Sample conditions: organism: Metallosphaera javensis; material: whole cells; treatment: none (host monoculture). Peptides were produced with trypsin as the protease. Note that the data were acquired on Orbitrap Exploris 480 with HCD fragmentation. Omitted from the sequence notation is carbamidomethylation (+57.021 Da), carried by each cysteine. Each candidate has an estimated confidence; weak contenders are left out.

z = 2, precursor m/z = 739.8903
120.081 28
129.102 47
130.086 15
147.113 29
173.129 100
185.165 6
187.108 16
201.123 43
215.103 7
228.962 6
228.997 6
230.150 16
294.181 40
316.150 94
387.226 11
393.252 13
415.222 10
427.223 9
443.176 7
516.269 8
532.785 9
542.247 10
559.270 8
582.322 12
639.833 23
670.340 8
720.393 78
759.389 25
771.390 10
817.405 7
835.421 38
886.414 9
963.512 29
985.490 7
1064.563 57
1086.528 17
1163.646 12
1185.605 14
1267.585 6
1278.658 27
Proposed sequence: SIDVTKDPTEVFK
Probability: 0.99
Mods: none
Calculated monoisotopic mass: 1477.7664 Da
Precursor mass error: -0.3 ppm
Share of listed intensity explained: 89%
Cleavages seen: 9 of 12
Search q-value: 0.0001
Observed mass: 1477.766 Da
Residues the ladder does not order: S1-I2, P8-E10
Fragment ions:
120.081 imm F
129.102 y1-H2O
130.086 y1-NH3
147.113 y1
173.129 a2
187.108 internal DV-CO
201.123 b2
215.103 internal DV
230.150 internal TK
294.181 y2
316.150 b3
387.226 a4
393.252 y3
415.222 b4
443.176 internal DPTE
516.269 b5
532.785 y9^2+
582.322 y10^2+
639.833 y11^2+
720.393 y6
759.389 b7
817.405 y7-H2O
835.421 y7
963.512 y8
1064.563 y9
1086.528 b10
1185.605 b11
1278.658 y11